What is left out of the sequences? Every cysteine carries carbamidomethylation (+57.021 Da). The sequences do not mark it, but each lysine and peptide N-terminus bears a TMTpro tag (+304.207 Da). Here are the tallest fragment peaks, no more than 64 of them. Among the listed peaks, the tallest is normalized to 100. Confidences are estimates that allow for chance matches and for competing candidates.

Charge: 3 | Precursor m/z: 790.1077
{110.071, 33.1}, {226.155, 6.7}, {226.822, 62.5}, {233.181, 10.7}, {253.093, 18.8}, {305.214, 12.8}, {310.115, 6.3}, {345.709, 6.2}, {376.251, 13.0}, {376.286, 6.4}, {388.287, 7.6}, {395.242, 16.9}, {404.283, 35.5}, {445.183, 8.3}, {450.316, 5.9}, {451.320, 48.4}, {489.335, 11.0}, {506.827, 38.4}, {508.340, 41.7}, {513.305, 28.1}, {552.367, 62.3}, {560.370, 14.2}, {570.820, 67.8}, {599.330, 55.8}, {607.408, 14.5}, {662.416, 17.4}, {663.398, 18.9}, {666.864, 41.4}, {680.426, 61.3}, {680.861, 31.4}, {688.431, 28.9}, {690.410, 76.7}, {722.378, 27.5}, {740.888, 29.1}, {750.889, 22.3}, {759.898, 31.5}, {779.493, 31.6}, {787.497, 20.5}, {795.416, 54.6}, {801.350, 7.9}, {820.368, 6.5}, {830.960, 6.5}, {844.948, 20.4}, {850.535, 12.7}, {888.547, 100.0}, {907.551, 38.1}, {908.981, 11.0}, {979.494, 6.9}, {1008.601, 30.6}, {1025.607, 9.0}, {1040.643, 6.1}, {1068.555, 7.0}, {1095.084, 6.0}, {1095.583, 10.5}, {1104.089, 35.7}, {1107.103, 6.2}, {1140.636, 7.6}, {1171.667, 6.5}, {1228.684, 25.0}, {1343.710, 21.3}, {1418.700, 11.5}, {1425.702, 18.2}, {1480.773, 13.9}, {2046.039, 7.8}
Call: VTGQVVHDGYTGAVQTK [99%]
PTMs: only the fixed ones; Formula: C92[13C]14H172N24[15N]4O32; Calculated monoisotopic mass: 2367.3044 Da; Source protein: Trypsin (Bd0629, Q6MQ55); Organism: Bdellovibrio bacteriovorus; Precursor neutral mass: 2367.301 Da; Residues the ladder does not order: T2-Q4
Labelled peaks: 110.071 -> immonium H, 253.093 -> int(HD), 305.214 -> tag ion, 310.115 -> int(HDG), 376.286 -> a1, 404.283 -> b1, 451.320 -> y1, 513.305 -> b7²⁺, 552.367 -> y2, 570.820 -> b8²⁺, 599.330 -> b9²⁺, 662.416 -> y3-H2O, 663.398 -> y3-NH3, 680.426 -> y3, 680.861 -> b10²⁺, 690.410 -> b4, 722.378 -> b11-H2O²⁺, 740.888 -> y11²⁺, 750.889 -> b12-H2O²⁺, 759.898 -> b12²⁺, 779.493 -> y4, 795.416 -> b13²⁺, 830.960 -> y13-H2O²⁺, 844.948 -> b14²⁺, 850.535 -> y5, 888.547 -> b6, 907.551 -> y6, 908.981 -> b15²⁺, 1008.601 -> y7, 1025.607 -> b7, 1140.636 -> b8, 1171.667 -> y8, 1228.684 -> y9, 1343.710 -> y10, 1480.773 -> y11

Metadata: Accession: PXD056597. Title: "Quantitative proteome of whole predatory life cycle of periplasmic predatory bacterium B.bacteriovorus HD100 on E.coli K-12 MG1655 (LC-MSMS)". Origin (species): Bdellovibrio bacteriovorus HD100. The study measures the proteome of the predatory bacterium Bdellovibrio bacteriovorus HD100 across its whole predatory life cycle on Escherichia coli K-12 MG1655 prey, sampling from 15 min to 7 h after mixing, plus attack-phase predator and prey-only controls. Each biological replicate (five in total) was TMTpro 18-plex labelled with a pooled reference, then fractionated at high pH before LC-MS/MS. Sample conditions: strain: HD100 and K-12 MG1655; material: cell pellet; genotype: wild type; medium: Ca/HEPES buffer. Enzyme: trypsin. These spectra were measured on Orbitrap Fusion Lumos.